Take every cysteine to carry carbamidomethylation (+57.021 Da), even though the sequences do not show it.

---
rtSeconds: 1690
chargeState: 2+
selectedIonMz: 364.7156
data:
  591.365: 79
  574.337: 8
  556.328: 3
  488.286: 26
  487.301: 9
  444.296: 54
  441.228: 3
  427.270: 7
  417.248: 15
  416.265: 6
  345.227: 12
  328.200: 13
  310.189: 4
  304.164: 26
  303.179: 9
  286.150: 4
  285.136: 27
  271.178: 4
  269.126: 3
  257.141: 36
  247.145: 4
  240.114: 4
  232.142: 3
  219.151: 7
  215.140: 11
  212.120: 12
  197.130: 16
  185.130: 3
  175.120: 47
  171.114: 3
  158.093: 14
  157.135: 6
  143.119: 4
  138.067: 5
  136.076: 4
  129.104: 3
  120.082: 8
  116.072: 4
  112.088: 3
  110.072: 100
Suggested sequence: HFVGLR [confident, 99%]
Modified residues: none; Mass error: +5.1 ppm; Explained intensity: 71%; Backbone bonds with an ion: 5 of 5; Measured neutral mass: 727.417 Da
Annotation: immonium H at 110.072 | y5 at 591.365 | y4 at 444.296 | y1 at 175.120 | a2 at 257.141 | b2 at 285.136 | y1-NH3 at 158.093 | y3-NH3 at 328.200 | y3 at 345.227 | immonium F at 120.082 | y5-NH3 at 574.337 | int. FV-CO at 219.151 | y4-NH3 at 427.270 | int. GL-CO at 143.119 | y2-NH3 at 271.178 | int. FV at 247.145 | b4 at 441.228 | int. GL at 171.114 | immonium R-NH3 at 112.088

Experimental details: The sample was taken from Homo sapiens. Proteolysis: trypsin. These are HCD spectra.